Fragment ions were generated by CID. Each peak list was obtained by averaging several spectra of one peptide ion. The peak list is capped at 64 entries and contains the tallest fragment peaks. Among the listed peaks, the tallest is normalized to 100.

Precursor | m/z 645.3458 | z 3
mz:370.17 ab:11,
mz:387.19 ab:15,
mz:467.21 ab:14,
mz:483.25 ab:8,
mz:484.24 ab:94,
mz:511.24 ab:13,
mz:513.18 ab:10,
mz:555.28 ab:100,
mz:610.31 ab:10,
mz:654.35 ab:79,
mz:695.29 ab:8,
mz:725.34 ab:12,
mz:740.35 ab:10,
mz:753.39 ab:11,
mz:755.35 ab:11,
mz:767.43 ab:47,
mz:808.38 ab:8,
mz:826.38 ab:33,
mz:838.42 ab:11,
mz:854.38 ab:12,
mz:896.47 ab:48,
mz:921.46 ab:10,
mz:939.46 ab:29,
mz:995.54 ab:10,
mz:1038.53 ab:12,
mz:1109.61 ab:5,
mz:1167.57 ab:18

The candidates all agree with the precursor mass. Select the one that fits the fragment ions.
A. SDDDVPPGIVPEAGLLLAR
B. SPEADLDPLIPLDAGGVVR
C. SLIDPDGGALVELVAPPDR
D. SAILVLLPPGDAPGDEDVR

Best fit: C

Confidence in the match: 99%
Peak annotations: y3-NH3 = 370.17 | y3 = 387.19 | y4-NH3 = 467.21 | y4 = 484.24 | internal PDGGAL = 511.24 | y5 = 555.28 | y6 = 654.35 | y15(2+) = 753.39 | b8 = 755.35 | y7 = 767.43 | b9-H2O = 808.38 | b9 = 826.38 | y8 = 896.47 | b10-H2O = 921.46 | b10 = 939.46 | y9 = 995.54 | b11 = 1038.53 | b12 = 1167.57